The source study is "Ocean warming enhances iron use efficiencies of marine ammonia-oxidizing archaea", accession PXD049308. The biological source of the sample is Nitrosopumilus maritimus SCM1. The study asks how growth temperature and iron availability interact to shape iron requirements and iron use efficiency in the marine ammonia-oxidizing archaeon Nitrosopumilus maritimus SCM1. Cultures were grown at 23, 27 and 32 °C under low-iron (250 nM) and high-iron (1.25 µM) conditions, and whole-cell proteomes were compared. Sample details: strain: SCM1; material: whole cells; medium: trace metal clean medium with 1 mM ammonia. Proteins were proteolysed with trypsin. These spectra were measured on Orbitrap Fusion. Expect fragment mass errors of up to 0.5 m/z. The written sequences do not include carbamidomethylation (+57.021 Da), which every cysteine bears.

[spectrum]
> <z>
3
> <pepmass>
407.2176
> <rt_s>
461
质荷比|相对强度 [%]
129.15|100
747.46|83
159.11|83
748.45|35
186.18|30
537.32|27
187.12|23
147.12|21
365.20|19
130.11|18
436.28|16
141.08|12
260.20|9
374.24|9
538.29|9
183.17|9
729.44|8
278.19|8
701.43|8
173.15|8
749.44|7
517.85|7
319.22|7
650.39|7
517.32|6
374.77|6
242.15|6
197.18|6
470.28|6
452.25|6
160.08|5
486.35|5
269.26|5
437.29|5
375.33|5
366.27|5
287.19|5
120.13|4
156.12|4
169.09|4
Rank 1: DATGKPLTASMK
Certainty: near certain
Molecular formula: C51H90N14O18S; Theoretical neutral mass: 1218.6278 Da; Measured neutral mass: 1218.631 Da; Stretches of unproven order: D1-A2, T3-K5
Assignments: 147.12 [y1+], 278.19 [y2+], 365.20 [y3+], 183.17 [y3++], 436.28 [y4+], 537.32 [y5+], 269.26 [y5++], 650.39 [y6+], 747.46 [y7+], 374.24 [y7++], 517.32 [y10++], 129.15 [y1-H2O+], 729.44 [y7-H2O+], 169.09 [b2-H2O+], 159.11 [a2+], 260.20 [a3+ or y2-H2O+], 366.27 [y3+ isotope], 437.29 [y4+ isotope], 538.29 [y5+ isotope], 748.45 [y7+ isotope]